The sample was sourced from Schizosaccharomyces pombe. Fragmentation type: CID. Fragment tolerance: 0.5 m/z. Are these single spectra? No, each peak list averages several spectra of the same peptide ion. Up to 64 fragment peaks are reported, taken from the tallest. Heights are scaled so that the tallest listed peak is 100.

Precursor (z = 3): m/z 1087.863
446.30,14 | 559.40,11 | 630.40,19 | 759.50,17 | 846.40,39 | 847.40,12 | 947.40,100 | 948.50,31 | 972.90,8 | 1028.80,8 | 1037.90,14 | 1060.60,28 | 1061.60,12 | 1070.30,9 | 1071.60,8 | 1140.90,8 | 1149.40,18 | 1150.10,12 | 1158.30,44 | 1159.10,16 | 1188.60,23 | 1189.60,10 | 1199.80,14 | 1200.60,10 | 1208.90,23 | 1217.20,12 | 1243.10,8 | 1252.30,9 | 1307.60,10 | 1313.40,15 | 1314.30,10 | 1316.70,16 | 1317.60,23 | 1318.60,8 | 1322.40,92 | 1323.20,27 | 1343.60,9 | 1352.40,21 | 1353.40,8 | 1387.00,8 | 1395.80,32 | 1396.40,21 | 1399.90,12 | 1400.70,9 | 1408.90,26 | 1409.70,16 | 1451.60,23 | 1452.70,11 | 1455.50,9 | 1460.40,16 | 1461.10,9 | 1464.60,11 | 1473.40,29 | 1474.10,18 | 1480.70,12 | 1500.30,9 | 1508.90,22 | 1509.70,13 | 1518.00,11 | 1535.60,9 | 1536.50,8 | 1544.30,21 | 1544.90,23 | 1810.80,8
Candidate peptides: {"AGVDEFPLC(cam)IHLVSNEYEQITSEALEAAR": 0.99}
Mods: carbamidomethylation on C9 | Chemical formula: C142H221N37O49S | Monoisotopic mass: 3260.5660 Da | Order not shown by the fragments: A1-V3, P7-L8, C9-V13, S14-E16
Interpreted peaks: y4 (446.30), y5 (559.40), y6 (630.40), y7 (759.50), y8 (846.40), y8 isotope (847.40), y9 (947.40), y9 isotope (948.50), b17 2+ (972.90), b18 2+ (1037.90), y10 (1060.60), y10 isotope (1061.60), y19-H2O 2+ (1071.60), b20 2+ (1158.30), y11 (1188.60), y11 isotope (1189.60), y21 2+ (1217.20), b22-H2O 2+ (1243.10), b22 2+ (1252.30), b23-H2O 2+ (1307.60), b23 2+ (1316.70), y12 (1317.60), y12 isotope (1318.60), y23 2+ (1322.40), b24 2+ or b12 (1352.40), y24 2+ (1395.80), b25 2+ (1408.90), y25 2+ (1460.40), b26 2+ (1473.40), y13 (1480.70), b27 2+ or y26-H2O 2+ (1508.90), y26 2+ (1518.00), b28 2+ (1544.30), y16 (1810.80)